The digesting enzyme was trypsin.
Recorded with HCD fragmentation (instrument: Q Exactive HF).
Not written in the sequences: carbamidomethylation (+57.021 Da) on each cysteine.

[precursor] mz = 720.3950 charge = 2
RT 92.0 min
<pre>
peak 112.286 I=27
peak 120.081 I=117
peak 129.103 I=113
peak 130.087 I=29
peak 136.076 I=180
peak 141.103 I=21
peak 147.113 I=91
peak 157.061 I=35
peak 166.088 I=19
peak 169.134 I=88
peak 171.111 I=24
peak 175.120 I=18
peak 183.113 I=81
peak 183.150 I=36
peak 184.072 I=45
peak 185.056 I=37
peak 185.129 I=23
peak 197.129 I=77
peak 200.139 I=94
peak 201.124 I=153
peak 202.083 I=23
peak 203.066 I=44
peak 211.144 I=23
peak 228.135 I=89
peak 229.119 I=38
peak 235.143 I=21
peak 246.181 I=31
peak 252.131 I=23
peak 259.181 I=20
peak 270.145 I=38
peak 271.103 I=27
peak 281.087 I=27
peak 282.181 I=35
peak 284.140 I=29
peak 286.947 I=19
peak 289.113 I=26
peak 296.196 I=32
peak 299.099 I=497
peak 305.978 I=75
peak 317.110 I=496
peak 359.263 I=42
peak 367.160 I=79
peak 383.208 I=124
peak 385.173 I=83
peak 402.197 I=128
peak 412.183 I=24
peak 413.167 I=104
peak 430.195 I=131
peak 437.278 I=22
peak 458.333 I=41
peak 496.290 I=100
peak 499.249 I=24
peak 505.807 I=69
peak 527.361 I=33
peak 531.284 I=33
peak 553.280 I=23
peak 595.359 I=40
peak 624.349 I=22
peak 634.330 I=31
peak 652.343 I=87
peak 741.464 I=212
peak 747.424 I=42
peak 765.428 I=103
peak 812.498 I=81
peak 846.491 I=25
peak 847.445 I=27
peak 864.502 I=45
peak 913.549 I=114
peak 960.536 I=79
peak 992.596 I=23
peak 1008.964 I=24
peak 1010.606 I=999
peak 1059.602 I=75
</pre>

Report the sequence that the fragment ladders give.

Charge 2+ and m/z 720.3950 put the neutral mass of the precursor at 1438.775 Da.

y ions, from the C-terminus, starting at water plus a proton (19.018):
y1 147.113: +128.095 = K
y2 246.181: +99.068 = V
y3 359.263: +113.082 = L/I
y4 458.333: +99.070 = V
y6 741.464: +283.131 = maybe P + W; order not shown
y7 812.498: +71.034 = A
y8 913.549: +101.051 = T
y9 1010.606: +97.057 = P
Interval from the last y ion to the full peptide (MH+): 429.18 = a gap, not read here

b ions read from the N-terminal end; the starting point is a proton (1.007):
b2 203.066: +202.059 = maybe A + M, or D + S; order not shown
b3 317.110: +114.044 = N
b4 430.195: +113.085 = L/I

Reading, N- to C-terminus: [gap 202.059]NLPTA[gap 283.131]VLVK (unresolved stretches are given as masses). I and L are not distinguished.

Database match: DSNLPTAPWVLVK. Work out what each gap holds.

202.059 = DS (calculated 202.059)
283.131 = PW (calculated 283.132)
Total: 1438.782 Da calculated, 1438.775 Da from the precursor.

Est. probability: 0.99
Explained peaks: {"y9": 1010.606, "b3-H2O": 299.099, "b3": 317.110, "y6": 741.464, "b4": 430.195, "a4": 402.197, "int PWV": 383.208, "y8": 913.549, "y1-H2O": 129.103, "b4-NH3": 413.167, "int PWVL": 496.290, "int NL-CO": 200.139, "y1": 147.113, "int NL": 228.135, "int PTAPWV": 652.343, "y7": 812.498, "y9 2+": 505.807, "int SN-H2O": 184.072, "b2": 203.066, "y3": 359.263, "y4": 458.333, "int PWVLV": 595.359, "int PTA": 270.145, "b2-H2O": 185.056, "int LP-CO": 183.150, "y2": 246.181, "int PW": 284.140, "y1-NH3": 130.087, "a3": 289.113, "b4-H2O": 412.183, "int PTAPW": 553.280, "y9-H2O": 992.596, "int SN": 202.083, "int LP": 211.144}